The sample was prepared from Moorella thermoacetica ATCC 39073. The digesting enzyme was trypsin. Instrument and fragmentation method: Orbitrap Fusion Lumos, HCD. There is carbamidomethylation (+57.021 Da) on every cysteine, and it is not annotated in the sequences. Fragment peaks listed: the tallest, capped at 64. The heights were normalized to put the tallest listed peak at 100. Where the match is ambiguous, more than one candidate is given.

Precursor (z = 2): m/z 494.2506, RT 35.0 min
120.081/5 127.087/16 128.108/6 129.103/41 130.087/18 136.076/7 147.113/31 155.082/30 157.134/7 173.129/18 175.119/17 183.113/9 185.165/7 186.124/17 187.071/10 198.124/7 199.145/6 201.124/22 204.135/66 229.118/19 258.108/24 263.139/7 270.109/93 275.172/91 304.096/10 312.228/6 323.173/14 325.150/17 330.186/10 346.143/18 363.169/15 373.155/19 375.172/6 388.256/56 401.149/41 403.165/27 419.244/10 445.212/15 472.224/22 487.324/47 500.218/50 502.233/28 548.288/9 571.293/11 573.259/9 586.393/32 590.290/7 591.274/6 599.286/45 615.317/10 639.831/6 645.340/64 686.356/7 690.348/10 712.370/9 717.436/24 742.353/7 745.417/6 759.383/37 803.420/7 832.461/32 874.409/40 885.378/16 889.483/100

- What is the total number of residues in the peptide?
  8 residues in total.

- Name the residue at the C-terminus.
  R, arginine.

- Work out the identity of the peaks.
  175.12 is y1 +R | 419.24 is y3 +ML | 548.29 is y4 +E | 645.34 is y5 +P | 323.17 is y5^2 | 759.38 is y6 +N | 874.41 is y7 +D | 229.12 is b2 +ID | 742.35 is y6-17 | 325.15 is b3-18 | 201.12 is a2

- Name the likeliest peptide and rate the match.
  - IDNPEMLR [very high]

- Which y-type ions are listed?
  y1, y3, y4, y5, y6 and y7.

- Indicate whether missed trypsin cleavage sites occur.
  None.

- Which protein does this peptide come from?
  Radical SAM (Moth_1786, Q2RHK2), residues 394 to 401; number of other genes with the same peptide: 2.

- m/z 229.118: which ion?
  mz=229.118; ion=b2; description=the first 2 residues (ID), charge 1+